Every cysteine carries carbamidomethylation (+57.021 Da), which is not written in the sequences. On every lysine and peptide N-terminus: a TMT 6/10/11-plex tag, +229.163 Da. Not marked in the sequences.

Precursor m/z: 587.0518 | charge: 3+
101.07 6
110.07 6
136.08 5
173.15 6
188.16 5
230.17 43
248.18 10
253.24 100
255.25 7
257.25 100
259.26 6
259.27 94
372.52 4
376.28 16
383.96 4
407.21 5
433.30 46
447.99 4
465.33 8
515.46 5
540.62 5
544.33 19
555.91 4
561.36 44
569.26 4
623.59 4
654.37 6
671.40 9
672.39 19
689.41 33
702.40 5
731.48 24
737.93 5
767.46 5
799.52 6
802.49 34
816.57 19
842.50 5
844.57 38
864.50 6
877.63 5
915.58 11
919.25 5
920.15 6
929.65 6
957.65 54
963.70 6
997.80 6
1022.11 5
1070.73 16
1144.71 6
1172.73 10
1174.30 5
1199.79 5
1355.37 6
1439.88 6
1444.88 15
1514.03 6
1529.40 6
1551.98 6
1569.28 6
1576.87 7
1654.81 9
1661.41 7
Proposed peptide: KGSILIQQGK - confident
Formula: C71[13C]12H146N17[15N]3O20 | Intensity explained: 44% | Backbone bonds with an ion: 8 of 9 | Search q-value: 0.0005 | Source protein: Mitochondrial import receptor subunit TOM70 (MGAL_10B059104, A0A8B6EBS0) | Location: 361-370 | Taxon: Mytilus galloprovincialis | Observed mass: 1758.134 Da | Stretches of unproven order: G2-S3
Fragment ions:
101.07 6 Imm-Q
110.07 6 none
136.08 5 none
173.15 6 none
188.16 5 none
230.17 43 intact tag
248.18 10 none
253.24 100 none
255.25 7 none
257.25 100 none
259.26 6 none
259.27 94 none
372.52 4 none
376.28 16 y1
383.96 4 none
407.21 5 none
433.30 46 y2
447.99 4 none
465.33 8 none
515.46 5 none
540.62 5 none
544.33 19 y3-NH3
555.91 4 none
561.36 44 y3
569.26 4 none
623.59 4 none
654.37 6 none
671.40 9 y4-H2O
672.39 19 y4-NH3
689.41 33 y4
702.40 5 none
731.48 24 b3
737.93 5 none
767.46 5 none
799.52 6 none
802.49 34 y5
816.57 19 a4
842.50 5 none
844.57 38 b4
864.50 6 none
877.63 5 none
915.58 11 y6
919.25 5 none
920.15 6 none
929.65 6 none
957.65 54 b5
963.70 6 none
997.80 6 none
1022.11 5 none
1070.73 16 b6
1144.71 6 none
1172.73 10 y9
1174.30 5 none
1199.79 5 none
1355.37 6 none
1439.88 6 none
1444.88 15 none
1514.03 6 none
1529.40 6 none
1551.98 6 none
1569.28 6 none
1576.87 7 none
1654.81 9 none
1661.41 7 none

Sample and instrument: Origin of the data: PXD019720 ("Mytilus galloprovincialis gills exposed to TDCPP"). Taxon: Mytilus galloprovincialis. The sample: run type: fraction series; material: gills; mixed conditions: control, solvent control (acetone) and TDCPP 10 µg/L at 7 and 28 days; extract: high pH reversed-phase peptide fraction; fraction: fraction 8. The sample was digested using trypsin. The instrument used was LTQ Orbitrap Elite.